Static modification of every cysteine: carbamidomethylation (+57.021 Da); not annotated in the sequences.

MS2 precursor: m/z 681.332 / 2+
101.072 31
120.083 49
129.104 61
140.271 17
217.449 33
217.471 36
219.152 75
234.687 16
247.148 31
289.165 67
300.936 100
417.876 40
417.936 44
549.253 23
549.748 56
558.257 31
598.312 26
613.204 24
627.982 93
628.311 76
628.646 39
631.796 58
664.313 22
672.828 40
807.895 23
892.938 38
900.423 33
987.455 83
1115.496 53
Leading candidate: VFQSGMNHQASR
Confidence: 90%
Modifications: none
Calculated mass: 1360.6306 Da
Intensity explained: 41%
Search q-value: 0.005
From protein: PRD domain-containing protein (RAK27_00305, A0AAW9JWL8)
Species: Carnobacterium maltaromaticum
Measured neutral mass: 1360.649 Da
Ion assignments: Imm-Q at 101.072, Imm-F at 120.083, a2 at 219.152, b2 at 247.148, y10-H2O++ at 549.253, y10-NH3++ at 549.748, y10++ at 558.257, y5 at 598.312, y11++ at 631.796, parent-NH3++ at 672.828, y8 at 900.423, y9 at 987.455

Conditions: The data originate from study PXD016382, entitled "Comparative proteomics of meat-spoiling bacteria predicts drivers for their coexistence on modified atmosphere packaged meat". Experimental condition: material: bacterial cells; medium: meat simulation medium; time: exponential growth phase. Proteins were digested with trypsin. The measurements used Q Exactive HF-X as the mass spectrometer and HCD for fragmentation.